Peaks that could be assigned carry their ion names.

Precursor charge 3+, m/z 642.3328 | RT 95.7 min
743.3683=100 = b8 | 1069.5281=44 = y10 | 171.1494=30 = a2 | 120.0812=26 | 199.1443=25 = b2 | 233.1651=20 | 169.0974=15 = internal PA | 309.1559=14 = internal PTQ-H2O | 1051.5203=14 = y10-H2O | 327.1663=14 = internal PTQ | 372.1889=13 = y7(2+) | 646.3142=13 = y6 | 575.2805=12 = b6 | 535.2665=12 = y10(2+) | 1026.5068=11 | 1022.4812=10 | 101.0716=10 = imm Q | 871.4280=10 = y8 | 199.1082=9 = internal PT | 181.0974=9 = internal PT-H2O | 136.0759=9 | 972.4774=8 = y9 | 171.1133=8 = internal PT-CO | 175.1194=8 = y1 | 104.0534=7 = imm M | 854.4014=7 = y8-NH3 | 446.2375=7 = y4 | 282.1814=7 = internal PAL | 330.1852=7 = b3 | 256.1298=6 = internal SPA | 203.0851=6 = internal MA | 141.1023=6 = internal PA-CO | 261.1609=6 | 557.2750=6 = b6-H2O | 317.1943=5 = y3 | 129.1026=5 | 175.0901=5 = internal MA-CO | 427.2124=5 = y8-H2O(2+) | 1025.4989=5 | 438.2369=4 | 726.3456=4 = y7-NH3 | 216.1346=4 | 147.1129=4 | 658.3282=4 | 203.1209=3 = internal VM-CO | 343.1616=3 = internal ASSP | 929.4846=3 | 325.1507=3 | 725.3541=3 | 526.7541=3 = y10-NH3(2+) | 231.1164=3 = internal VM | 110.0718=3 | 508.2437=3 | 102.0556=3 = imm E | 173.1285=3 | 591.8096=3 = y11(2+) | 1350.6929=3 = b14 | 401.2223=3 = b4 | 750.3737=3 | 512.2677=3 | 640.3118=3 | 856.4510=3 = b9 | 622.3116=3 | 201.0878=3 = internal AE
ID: VVMASSPALPTQPAEEAAR (confidence 0.99)
PTMs: none | Formula: C82H137N23O28S | Matched intensity: 78% | Backbone bonds with an ion: 14 of 18 | Residues whose order the peaks leave open: P7-A8

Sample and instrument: Organism of origin: Homo sapiens. Recorded for this sample: material: cultured cells; method: SILAC triplex (light, medium, heavy), Q Exactive HCD DDA; mixed cell types: embryonic stem cells, embryonic stem cell-derived MSC, bone marrow-derived MSC; extract: chromatin-bound protein fraction; fraction: 2. Acquired with HCD fragmentation.